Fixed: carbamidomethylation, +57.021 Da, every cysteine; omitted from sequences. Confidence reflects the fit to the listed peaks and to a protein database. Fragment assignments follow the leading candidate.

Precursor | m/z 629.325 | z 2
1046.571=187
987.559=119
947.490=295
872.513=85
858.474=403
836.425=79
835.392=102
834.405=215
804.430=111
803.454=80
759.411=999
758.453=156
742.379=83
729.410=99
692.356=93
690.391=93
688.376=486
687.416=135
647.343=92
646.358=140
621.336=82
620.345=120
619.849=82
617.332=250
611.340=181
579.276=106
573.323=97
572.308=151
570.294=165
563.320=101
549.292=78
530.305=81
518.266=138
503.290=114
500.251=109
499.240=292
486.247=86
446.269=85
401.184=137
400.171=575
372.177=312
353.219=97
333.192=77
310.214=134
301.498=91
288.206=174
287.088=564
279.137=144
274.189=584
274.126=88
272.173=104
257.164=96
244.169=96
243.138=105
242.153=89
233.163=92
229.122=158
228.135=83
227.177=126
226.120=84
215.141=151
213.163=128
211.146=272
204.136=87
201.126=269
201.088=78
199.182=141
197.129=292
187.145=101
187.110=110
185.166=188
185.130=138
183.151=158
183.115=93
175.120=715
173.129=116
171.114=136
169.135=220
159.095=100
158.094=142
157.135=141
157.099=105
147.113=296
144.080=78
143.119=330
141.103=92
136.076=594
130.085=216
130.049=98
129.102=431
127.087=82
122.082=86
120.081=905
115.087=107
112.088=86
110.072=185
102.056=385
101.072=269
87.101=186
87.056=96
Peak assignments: Imm-E 102.06, Imm-R-NH3 112.09, a1 130.05, y1-NH3 158.09, y1 175.12, VAA internal 242.15, y2-NH3 257.16, y2 274.19, b2 287.09, a3 372.18, b3 400.17, b4 499.24, y4-H2O 500.25, y4 518.27, y5 617.33, y6 688.38, y7-NH3 742.38, y7 759.41, y8 858.47
Peptide call: [+27.9949]-EELVAAVEDVR
Certainty: probable, 90%
Molecular formula: C53H88N14O21
Calculated mass: 1256.6248 Da
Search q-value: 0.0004
Measured neutral mass: 1256.635 Da

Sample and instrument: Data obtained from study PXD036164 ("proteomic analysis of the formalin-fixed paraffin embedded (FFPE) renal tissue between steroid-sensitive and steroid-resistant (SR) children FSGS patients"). The specimen is from Homo sapiens. The sample: material: kidney biopsy, formalin-fixed paraffin-embedded; clinical group: focal segmental glomerulosclerosis (children). Proteolytic enzyme: trypsin. The measurements used Q Exactive HF as the mass spectrometer and HCD for fragmentation.